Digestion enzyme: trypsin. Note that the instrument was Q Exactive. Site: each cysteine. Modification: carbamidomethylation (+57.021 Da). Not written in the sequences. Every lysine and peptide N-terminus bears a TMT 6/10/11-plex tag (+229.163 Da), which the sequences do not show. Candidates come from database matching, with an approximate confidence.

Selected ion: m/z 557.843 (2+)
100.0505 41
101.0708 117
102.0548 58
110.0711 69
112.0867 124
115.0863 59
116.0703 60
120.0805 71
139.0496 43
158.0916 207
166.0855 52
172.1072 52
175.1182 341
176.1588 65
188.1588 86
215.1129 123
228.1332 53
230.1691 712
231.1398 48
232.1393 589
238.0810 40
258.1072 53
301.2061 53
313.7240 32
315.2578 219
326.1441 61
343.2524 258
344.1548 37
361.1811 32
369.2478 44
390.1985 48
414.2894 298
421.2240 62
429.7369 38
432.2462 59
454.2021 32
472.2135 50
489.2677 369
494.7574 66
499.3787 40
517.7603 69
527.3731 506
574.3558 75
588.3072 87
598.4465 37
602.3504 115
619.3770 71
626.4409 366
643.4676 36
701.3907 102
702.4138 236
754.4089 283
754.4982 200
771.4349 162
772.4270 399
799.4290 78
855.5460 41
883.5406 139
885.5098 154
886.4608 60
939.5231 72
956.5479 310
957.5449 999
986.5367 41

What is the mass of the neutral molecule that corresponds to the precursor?
The value is 1113.671 Da, the product of (m/z − 1.00728) and 2.

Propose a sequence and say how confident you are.
IALVQEGR
Reliability: confident

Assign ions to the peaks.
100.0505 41 unknown
101.0708 117 imm(Q)
102.0548 58 imm(E)
110.0711 69 unknown
112.0867 124 imm(R-NH3)
115.0863 59 unknown
116.0703 60 unknown
120.0805 71 unknown
139.0496 43 unknown
158.0916 207 y(1)-NH3
166.0855 52 unknown
172.1072 52 unknown
175.1182 341 y(1)
176.1588 65 unknown
188.1588 86 unknown
215.1129 123 y(2)-NH3
228.1332 53 internal VQ
230.1691 712 intact tag
231.1398 48 unknown
232.1393 589 y(2)
238.0810 40 unknown
258.1072 53 internal QE
301.2061 53 unknown
313.7240 32 unknown
315.2578 219 a(1)
326.1441 61 unknown
343.2524 258 b(1)
344.1548 37 y(3)-NH3
361.1811 32 y(3)
369.2478 44 unknown
390.1985 48 unknown
414.2894 298 b(2)
421.2240 62 unknown
429.7369 38 unknown
432.2462 59 unknown
454.2021 32 unknown
472.2135 50 y(4)-NH3
489.2677 369 unknown
494.7574 66 unknown
499.3787 40 a(3)
517.7603 69 unknown
527.3731 506 b(3)
574.3558 75 unknown
588.3072 87 y(5)
598.4465 37 a(4)
602.3504 115 unknown
619.3770 71 unknown
626.4409 366 b(4)
643.4676 36 unknown
701.3907 102 y(6)
702.4138 236 unknown
754.4089 283 unknown
754.4982 200 b(5)
771.4349 162 unknown
772.4270 399 y(7)
799.4290 78 unknown
855.5460 41 a(6)
883.5406 139 b(6)
885.5098 154 unknown
886.4608 60 unknown
939.5231 72 unknown
956.5479 310 unknown
957.5449 999 unknown
986.5367 41 unknown